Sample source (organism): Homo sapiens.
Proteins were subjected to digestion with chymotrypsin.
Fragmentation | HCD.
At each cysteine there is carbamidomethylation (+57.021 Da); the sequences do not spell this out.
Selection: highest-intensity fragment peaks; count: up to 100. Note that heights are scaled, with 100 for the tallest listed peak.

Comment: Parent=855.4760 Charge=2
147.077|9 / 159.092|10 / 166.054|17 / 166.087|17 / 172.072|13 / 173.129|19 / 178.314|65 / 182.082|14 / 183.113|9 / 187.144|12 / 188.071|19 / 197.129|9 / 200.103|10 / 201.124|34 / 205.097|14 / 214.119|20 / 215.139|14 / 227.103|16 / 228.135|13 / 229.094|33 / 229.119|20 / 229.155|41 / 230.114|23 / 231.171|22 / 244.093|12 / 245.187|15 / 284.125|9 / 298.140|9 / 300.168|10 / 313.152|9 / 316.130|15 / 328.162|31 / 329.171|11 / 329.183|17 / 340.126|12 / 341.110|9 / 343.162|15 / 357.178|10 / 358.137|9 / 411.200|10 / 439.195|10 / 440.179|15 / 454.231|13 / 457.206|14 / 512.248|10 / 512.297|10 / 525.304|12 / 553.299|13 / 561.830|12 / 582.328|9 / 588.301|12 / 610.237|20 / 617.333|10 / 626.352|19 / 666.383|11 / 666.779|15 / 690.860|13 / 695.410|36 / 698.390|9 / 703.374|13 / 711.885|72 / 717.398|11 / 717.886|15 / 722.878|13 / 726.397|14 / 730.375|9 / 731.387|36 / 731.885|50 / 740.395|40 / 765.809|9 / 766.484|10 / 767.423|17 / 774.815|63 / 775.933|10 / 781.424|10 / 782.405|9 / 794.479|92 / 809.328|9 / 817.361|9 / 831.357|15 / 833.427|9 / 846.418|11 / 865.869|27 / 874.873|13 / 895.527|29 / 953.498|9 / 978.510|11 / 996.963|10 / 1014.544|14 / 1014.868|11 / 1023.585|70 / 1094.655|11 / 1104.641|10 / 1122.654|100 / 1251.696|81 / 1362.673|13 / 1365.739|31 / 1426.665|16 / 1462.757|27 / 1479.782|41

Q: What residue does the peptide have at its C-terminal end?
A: L/I, leucine or isoleucine.

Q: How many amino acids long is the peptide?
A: It contains 17 residues.

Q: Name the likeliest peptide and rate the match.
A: KIGPEGLVTQVENGGVL (confident)

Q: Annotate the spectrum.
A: 172.072 internal NG, 173.129 internal VT-CO, 183.113 internal VT-H2O, 201.124 internal VT, 214.119 internal GGV, 227.103 internal PE, 228.135 internal QV, 229.094 internal NGG, 229.119 internal VE, 230.114 internal TQ, 231.171 y2+, 244.093 internal EN, 284.125 internal GPE, 328.162 internal NGGV, 329.183 internal VTQ, 343.162 internal VEN, 357.178 internal QVE, 358.137 internal ENGG, 512.297 b10++, 525.304 b5+, 561.830 b11++, 582.328 b6+, 588.301 y6+, 626.352 b12++, 695.410 b7+, 703.374 b14-NH3++, 711.885 b14++, 731.387 b15-H2O++, 731.885 b15-NH3++, 740.395 b15++, 766.484 a8+, 781.424 b16-NH3++, 794.479 b8+, 895.527 b9+, 1023.585 b10+, 1094.655 a11+, 1104.641 b11-H2O+, 1122.654 b11+, 1251.696 b12+, 1365.739 b13+, 1462.757 b15-NH3+, 1479.782 b15+

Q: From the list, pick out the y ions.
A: y2 and y6.